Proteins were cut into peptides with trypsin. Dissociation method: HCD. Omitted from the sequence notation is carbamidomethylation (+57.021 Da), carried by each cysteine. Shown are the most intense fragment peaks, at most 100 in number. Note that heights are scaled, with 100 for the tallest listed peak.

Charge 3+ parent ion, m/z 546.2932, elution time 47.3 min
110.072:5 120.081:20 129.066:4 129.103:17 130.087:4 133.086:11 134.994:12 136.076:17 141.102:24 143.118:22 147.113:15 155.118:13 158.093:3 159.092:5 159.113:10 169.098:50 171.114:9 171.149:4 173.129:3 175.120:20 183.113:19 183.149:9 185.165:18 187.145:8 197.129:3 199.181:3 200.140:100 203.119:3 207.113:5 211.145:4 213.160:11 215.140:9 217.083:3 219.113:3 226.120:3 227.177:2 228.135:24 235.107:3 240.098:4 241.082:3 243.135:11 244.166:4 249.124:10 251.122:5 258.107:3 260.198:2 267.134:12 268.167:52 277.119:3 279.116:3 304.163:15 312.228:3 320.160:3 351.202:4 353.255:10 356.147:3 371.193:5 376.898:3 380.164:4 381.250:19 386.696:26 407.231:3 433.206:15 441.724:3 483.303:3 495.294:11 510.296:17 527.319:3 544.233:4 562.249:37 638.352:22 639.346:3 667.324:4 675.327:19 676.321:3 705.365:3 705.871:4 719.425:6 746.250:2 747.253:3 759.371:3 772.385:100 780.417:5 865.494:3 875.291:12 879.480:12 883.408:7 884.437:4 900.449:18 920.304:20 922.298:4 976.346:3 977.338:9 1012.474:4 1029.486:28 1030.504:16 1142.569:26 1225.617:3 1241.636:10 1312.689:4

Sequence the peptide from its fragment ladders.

Precursor m/z = 546.2932, charge = 3+, neutral mass = 1635.858 Da.

y ladder as read from the C-terminus, with water plus a proton (19.018) as the base:
y1 175.120: +156.102 = R
y2 304.163: +129.043 = E
y3 433.206: +129.043 = E
y4 562.249: +129.043 = E
y5 675.327: +113.078 = L/I
y6 772.385: +97.058 = P
y7 900.449: +128.064 = Q
y8 1029.486: +129.037 = E
y9 1142.569: +113.083 = L/I
y10 1241.636: +99.067 = V
y11 1312.689: +71.053 = A
The gap from the last y ion to the whole peptide (MH+) is 324.18, which corresponds to a gap of unknown composition

b ladder from the N-terminus, baseline proton = 1.007:
b2 228.135: +227.128 = a gap, perhaps A + R, or L/I + N, or Q + V
b ion 495.294: +267.159 = a gap of unknown composition

Joining the ladders at b 228.135 and y 1312.689: 97.05 = P

Result: <227.128>PAVLEQPLEEER, incomplete where a mass is shown. Leu and Ile weigh the same, so both are written L.

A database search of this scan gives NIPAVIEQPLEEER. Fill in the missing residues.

227.128 = NI (calculated 227.127)
Its calculated mass is 1635.847 Da, and the precursor gives 1635.858.

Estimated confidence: 0.99
Identified fragments: 772.385 y6, 200.140 a2, 268.167 internal PAV, 169.098 internal PA, 562.249 y4, 1029.486 y8, 1142.569 y9, 386.696 y6^2, 141.102 internal PA-CO, 228.135 b2, 143.118 internal AV-CO, 638.352 internal PAVIEQ, 175.120 y1, 675.327 y5, 381.250 internal IPAV, 900.449 y7, 185.165 internal VI-CO, 510.296 internal PAVIE, 433.206 y3, 304.163 y2, 213.160 internal VI, 495.294 b5, 243.135 internal IE, 1241.636 y10, 171.114 internal AV, 183.149 internal IP-CO, 215.140 internal IE-CO, 883.408 y7-NH3, 371.193 internal IEQ, 240.098 internal EQ-H2O, 544.233 y4-H2O, 1312.689 y11, 705.871 y12^2 M+1, 211.145 internal IP, 1012.474 y8-NH3, 441.724 y7-H2O^2, 258.107 internal EQ, 705.365 y12^2, 226.120 internal QP, 158.093 y1-NH3